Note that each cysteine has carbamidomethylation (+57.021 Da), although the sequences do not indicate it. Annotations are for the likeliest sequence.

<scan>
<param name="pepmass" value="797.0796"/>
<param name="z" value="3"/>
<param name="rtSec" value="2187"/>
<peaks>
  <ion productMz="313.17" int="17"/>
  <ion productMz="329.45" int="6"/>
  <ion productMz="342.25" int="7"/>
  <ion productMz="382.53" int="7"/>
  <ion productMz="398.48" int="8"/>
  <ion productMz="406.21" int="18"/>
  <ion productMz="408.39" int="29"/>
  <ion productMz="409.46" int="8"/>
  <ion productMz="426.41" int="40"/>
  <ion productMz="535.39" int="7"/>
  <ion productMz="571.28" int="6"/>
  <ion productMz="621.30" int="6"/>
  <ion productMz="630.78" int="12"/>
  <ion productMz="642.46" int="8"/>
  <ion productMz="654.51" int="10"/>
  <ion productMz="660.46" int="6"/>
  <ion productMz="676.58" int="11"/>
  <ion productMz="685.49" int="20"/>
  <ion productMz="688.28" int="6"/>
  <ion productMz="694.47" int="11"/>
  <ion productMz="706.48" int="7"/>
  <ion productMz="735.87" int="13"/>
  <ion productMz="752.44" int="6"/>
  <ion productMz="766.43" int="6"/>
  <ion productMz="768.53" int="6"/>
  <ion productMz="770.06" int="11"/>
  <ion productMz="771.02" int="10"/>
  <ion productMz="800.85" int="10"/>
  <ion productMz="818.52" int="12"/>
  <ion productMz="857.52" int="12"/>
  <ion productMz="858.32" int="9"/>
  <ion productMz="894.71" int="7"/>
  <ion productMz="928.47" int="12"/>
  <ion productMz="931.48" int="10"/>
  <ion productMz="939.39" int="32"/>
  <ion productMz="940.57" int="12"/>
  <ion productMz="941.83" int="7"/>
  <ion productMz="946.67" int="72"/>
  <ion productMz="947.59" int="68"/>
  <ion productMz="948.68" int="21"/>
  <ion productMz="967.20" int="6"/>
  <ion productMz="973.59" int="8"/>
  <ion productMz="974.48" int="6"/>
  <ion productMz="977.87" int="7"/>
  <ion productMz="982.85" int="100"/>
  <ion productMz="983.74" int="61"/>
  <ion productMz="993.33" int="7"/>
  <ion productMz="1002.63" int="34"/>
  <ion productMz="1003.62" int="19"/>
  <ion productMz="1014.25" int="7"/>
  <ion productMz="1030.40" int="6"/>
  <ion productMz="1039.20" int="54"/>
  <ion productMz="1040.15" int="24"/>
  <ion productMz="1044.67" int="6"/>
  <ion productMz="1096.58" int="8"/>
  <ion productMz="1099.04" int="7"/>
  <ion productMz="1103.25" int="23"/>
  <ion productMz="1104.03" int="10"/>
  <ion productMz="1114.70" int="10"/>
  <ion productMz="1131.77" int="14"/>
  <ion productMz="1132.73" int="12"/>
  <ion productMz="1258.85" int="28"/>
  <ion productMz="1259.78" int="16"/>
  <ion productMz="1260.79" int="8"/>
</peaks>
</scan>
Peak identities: 406.21 -> y4 | 535.39 -> y5 | 946.67 -> y9 | 1258.85 -> y12 | 694.47 -> y13 2+ | 800.85 -> y15 2+ | 857.52 -> y16 2+ | 939.39 -> y17 2+ | 982.85 -> y18 2+ | 1039.20 -> y19 2+ | 1103.25 -> y20 2+ | 735.87 -> y20 3+ | 313.17 -> b3 | 426.41 -> b4 | 676.58 -> b6 | 1002.63 -> b9 | 1131.77 -> b10 | 973.59 -> y18-H2O 2+ | 408.39 -> b4-H2O | 1114.70 -> b10-NH3 | 398.48 -> a4 | 928.47 -> b17 2+ or y9-H2O | 409.46 -> b4-H2O isotope | 1003.62 -> b9 isotope | 1132.73 -> b10 isotope | 1259.78 -> y12 isotope
Match: AIKISYNPDEPSKPSNIESATK (99%)
Mods: none
Molecular formula: C104H169N27O37
Error: -0.1 ppm
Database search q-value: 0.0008

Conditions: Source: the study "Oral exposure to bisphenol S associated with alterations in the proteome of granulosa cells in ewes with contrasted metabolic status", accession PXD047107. The sample was taken from Ovis aries. Recorded for this sample: strain: Ile-de-France; material: granulosa cells from preovulatory follicles; fraction: gel band 2. Cleavage enzyme: trypsin. Tandem mass spectra were obtained on LTQ Orbitrap Velos. The fragment scans are low resolution (about ±0.5 m/z).